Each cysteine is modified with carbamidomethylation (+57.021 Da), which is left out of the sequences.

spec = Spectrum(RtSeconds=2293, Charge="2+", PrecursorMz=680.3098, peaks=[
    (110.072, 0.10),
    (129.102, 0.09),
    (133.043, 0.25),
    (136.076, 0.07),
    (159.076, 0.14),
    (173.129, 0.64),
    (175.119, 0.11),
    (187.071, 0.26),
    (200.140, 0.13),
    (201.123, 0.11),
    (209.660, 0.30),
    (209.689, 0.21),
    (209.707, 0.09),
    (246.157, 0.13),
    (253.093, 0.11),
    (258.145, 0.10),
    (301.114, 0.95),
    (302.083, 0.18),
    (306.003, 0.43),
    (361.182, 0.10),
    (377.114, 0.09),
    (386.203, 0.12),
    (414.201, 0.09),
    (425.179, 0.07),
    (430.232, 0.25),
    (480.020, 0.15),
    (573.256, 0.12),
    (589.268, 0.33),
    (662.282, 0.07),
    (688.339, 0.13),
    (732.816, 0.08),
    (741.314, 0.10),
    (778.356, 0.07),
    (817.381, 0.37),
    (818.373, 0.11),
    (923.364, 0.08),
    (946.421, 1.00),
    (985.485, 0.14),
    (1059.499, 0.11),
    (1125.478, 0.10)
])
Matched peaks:
mz,ion
946.421,y8
301.114,b3
817.381,y7
589.268,y5
187.071,b2
159.076,a2
688.339,y6
246.157,y2
386.203,a4
1059.499,y9
175.119,y1
361.182,y3
414.201,b4
Sequence: DANIEEVNNDAR - very strong, 99%
Modifications: none
Error: -0.9 ppm
Explained intensity: 48%
Bonds covered: 9 of 11
Measured neutral mass: 1358.605 Da
Order not fixed by the main ion series: D1-A2

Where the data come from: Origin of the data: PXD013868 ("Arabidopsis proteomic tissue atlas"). The sample under study is from Arabidopsis thaliana. Conditions of this sample: strain: Columbia-0; genotype: wild type. Digestion enzyme: trypsin. The peptide ions were fragmented by HCD; the mass spectrometer was Q Exactive HF.